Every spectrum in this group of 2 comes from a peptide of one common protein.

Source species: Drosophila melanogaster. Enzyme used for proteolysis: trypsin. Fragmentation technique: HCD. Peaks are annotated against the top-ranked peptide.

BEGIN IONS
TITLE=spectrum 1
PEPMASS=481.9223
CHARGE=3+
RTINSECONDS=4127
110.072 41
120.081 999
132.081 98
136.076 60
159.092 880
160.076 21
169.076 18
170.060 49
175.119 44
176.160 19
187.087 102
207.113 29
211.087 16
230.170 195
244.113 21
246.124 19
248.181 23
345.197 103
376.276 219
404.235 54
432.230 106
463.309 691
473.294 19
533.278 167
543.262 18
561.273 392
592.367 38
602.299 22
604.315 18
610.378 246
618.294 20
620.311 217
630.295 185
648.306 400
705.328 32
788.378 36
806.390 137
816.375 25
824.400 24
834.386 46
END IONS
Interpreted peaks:
120.081  F immonium
159.092  W immonium
463.309  y2
648.306  b4
561.273  b3
610.378  y3
376.276  y1
620.311  a4
230.170  cleaved tag
630.295  b4-H2O
533.278  a3
806.390  a5
432.230  b2
345.197  b1
404.235  a2
834.386  b5
592.367  y3-H2O
816.375  b5-H2O
543.262  b3-H2O
Call: (+229.16)-DSESWFSK(+229.16) [secure, 99%]

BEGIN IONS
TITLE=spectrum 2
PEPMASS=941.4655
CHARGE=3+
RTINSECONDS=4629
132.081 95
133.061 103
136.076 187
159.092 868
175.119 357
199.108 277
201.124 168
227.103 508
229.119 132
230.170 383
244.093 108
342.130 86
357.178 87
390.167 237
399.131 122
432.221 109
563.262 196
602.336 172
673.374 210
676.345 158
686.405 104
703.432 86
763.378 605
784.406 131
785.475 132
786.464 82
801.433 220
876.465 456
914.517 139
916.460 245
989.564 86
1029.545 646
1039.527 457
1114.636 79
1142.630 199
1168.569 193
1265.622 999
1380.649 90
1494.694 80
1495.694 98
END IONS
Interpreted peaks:
1265.622  y10
159.092  W immonium
1029.545  b7
763.378  y6
227.103  int(PE)
1039.527  y8
876.465  y7
230.170  cleaved tag
175.119  y1
199.108  int(PE-CO)
390.167  int(PEY)
673.374  int(AK(+229.16)ED)
1142.630  b8
563.262  y4
1168.569  y9
136.076  Y immonium
602.336  int(K(+229.16)ED)
201.124  a2
676.345  y5
914.517  b6
785.475  b5
229.119  b2
432.221  y3
244.093  int(DQ)
686.405  int(QAK(+229.16)E)
1495.694  y12 isotope
1380.649  y11
357.178  b3
342.130  int(DPE)
1494.694  y12
1114.636  a8
Call: IDQAK(+229.16)EDLWNDPEYLSLMQER [secure, 99%]

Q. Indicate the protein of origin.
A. Protein NipSnap (Nipsnap, Q9VXK0).

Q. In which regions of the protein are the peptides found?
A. DSESWFSK (29-36), IDQAKEDLWNDPEYLSLMQER (124-144).

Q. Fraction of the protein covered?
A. They account for 29 of the protein's 273 residues (11%).